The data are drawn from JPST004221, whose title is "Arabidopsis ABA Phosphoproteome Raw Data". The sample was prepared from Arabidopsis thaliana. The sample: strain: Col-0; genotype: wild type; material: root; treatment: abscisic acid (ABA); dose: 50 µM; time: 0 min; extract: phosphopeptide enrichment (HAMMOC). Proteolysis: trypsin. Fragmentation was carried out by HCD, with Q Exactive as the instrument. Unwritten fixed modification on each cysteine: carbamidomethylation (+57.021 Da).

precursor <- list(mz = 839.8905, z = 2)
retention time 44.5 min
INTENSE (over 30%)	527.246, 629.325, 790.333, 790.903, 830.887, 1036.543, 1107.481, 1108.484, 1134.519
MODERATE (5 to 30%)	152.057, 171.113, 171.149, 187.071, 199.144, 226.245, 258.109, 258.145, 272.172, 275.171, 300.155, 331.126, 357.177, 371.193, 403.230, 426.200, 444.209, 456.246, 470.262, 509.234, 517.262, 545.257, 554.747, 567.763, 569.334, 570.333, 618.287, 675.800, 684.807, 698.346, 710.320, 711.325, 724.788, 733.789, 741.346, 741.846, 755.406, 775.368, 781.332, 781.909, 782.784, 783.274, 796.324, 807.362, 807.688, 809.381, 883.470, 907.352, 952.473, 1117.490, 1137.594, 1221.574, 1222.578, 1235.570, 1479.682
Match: LGSGETPLQS[Phospho]PEQQK
Est. probability: 0.99
Molecular formula: C67H112N19O29P
Precursor error: +3.2 ppm
Matched intensity: 51%
Bonds covered: 8 of 14
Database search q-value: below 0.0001
Order taken from the database: L1-G2, G4-E5, P7-Q9, P11-E12, Q14-K15
Peaks accounted for:
y2	275.171
y3	403.230
y5	629.325
y6	796.324
y9	1134.519
y9++	567.763
y10	1235.570
y10++	618.287
y12++	711.325
b2	171.113
b3	258.145
b5	444.209
b6	545.257
y6-H3PO4	698.346
y7-NH3	907.352
y9-H3PO4	1036.543
y9-NH3	1117.490
y10-H3PO4	1137.594
b5-H2O	426.200
b6-H2O	527.246
b10-H3PO4	952.473
a6	517.262
prec-H3PO4++	790.903
prec-H2O++	830.887
GE internal	187.071
EQ internal	258.109
GSGE internal	331.126